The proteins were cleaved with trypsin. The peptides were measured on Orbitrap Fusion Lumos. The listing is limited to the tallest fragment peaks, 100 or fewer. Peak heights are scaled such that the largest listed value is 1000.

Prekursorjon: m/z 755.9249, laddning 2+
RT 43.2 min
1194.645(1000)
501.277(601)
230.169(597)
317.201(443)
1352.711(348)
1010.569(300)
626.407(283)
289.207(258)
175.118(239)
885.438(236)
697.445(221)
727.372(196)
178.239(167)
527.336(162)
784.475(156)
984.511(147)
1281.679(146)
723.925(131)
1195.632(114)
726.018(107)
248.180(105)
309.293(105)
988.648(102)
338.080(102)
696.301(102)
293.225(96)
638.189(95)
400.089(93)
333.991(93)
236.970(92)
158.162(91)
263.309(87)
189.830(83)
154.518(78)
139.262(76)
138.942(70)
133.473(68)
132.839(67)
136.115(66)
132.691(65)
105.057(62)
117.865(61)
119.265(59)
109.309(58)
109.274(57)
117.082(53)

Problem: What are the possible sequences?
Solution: [+229.1629]-SPLVASPEPASAR (99%)

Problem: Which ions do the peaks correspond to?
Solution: y1 175.118, cleaved tag 230.169, a1 289.207, b1 317.201, y5 501.277, b3 527.336, b4 626.407, b5 697.445, y7 727.372, b6 784.475, y9 885.438, y10 984.511, b8 1010.569, y12 1194.645

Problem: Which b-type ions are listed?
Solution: b1, b3, b4, b5, b6 and b8.

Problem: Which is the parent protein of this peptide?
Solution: Class II aldolase/adducin N-terminal domain-containing protein (ADD1, A0ABI7ZVS1), residues 713 to 725.